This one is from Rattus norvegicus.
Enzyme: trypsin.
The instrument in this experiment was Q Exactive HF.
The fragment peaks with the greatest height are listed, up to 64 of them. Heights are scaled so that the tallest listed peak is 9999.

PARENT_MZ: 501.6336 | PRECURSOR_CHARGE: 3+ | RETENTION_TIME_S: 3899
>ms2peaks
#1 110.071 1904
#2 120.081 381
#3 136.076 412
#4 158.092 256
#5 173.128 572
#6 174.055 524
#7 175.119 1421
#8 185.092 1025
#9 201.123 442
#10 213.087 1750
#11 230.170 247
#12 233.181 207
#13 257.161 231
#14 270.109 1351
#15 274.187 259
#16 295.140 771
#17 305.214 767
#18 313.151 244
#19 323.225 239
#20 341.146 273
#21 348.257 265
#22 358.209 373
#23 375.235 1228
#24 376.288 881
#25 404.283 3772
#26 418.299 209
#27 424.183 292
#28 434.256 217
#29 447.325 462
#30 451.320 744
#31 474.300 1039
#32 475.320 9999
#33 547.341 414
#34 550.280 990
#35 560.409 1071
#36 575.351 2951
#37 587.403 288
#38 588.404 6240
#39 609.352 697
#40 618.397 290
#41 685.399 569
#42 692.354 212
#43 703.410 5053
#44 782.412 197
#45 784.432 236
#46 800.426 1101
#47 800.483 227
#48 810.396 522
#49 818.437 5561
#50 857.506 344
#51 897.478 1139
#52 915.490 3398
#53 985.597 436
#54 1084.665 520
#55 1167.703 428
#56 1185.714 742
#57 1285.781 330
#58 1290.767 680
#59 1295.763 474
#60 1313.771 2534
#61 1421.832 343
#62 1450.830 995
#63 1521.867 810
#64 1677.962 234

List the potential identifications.
- [+304.2071]-VALPDGATVTVR 0.99

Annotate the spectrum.
158.092 [y1-17], 173.128 [internal-TV-28], 175.119 [y1], 185.092 [internal-PD-28], 201.123 [internal-TV], 213.087 [internal-PD], 257.161 [y2-17], 270.109 [internal-PDG], 274.187 [y2], 305.214 [tag ion], 341.146 [internal-PDGA], 358.209 [y3-17], 375.235 [y3], 376.288 [a1], 404.283 [b1], 447.325 [a2], 474.300 [y4], 475.320 [b2], 560.409 [a3], 575.351 [y5], 588.404 [b3], 685.399 [y7-18], 703.410 [y7], 800.426 [y8-18], 800.483 [b5], 818.437 [y8], 857.506 [b6], 897.478 [y9-18], 915.490 [y9]

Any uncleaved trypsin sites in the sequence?
None present.

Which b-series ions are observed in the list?
b1, b2, b3, b5 and b6.